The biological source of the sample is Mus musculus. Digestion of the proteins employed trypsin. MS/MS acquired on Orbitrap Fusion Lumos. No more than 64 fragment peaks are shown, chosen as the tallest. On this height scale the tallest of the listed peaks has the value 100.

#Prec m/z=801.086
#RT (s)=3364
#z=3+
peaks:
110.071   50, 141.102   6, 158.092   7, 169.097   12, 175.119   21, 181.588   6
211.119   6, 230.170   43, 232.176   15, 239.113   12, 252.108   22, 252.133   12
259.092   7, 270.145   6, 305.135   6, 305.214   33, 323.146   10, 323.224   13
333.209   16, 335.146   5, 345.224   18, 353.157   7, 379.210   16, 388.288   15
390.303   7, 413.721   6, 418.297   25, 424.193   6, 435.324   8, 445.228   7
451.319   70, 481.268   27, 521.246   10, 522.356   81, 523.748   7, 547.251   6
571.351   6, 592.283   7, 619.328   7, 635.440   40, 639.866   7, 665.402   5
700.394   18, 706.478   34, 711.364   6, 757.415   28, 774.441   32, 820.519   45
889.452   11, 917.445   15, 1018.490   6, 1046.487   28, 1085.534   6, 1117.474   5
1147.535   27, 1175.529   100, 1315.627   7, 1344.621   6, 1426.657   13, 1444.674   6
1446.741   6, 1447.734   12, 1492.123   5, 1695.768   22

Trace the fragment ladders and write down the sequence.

For the precursor at m/z 801.086 in charge state 3+, the neutral mass is 2400.236 Da.

The y ions, taken from the C-terminus, build up from water plus a proton (19.018):
y1 451.319: +432.301 = K(+304.21)
y2 522.356: +71.037 = A
y3 635.440: +113.084 = L/I
y4 706.478: +71.038 = A
y5 820.519: +114.041 = N
From the end of the y ladder to the whole peptide (MH+): 1580.72 = an unread stretch

b ions, from the N-terminus, starting at a proton (1.007):
b1 418.297: +417.290 = L/I with the terminal +304.21
b2 571.351: +153.054 = H(+15.99)
b3 700.394: +129.043 = E
b4 757.415: +57.021 = G
b5 917.445: +160.030 = C(+57.02)
b6 1046.487: +129.042 = E
b7 1175.529: +129.042 = E
b 1444.674: +269.145 = an unread stretch
b 1695.768: +251.094 = a gap that may be H + N (this step gives no order)

The complement of y 820.519 lies 137.06 from b 1444.674: H

That gives [TMTpro]-LH[Oxidation]EGC[Carbamidomethyl]EE<gap 269.145>HNALAK[TMTpro]; these steps do not settle the rest. L is written for L/I.

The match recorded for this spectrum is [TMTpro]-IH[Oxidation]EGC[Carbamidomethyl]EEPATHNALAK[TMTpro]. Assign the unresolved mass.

The gap of 269.145 is PAT, calculated 269.138.
Peptide mass: 2400.235 Da (calculated).

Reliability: probable, 90%
Fragment matches: 110.071 -> H immonium; 141.102 -> int PA-28; 169.097 -> int PA; 211.119 -> int TH-28; 239.113 -> int TH; 252.108 -> int HN; 252.133 -> int PAT-18; 259.092 -> int EE; 270.145 -> int PAT; 305.214 -> cleaved tag; 323.146 -> int HNA; 335.146 -> int THN-18; 353.157 -> int THN; 379.210 -> b4^2+; 390.303 -> a1; 418.297 -> b1; 424.193 -> int ATHN; 451.319 -> y1; 521.246 -> int PATHN; 522.356 -> y2; 523.748 -> b6^2+; 571.351 -> b2; 592.283 -> int PATHNA; 635.440 -> y3; 700.394 -> b3; 706.478 -> y4; 757.415 -> b4; 820.519 -> y5; 889.452 -> a5; 917.445 -> b5; 1018.490 -> a6; 1046.487 -> b6; 1147.535 -> a7; 1175.529 -> b7; 1426.657 -> b10-18; 1444.674 -> b10; 1695.768 -> b12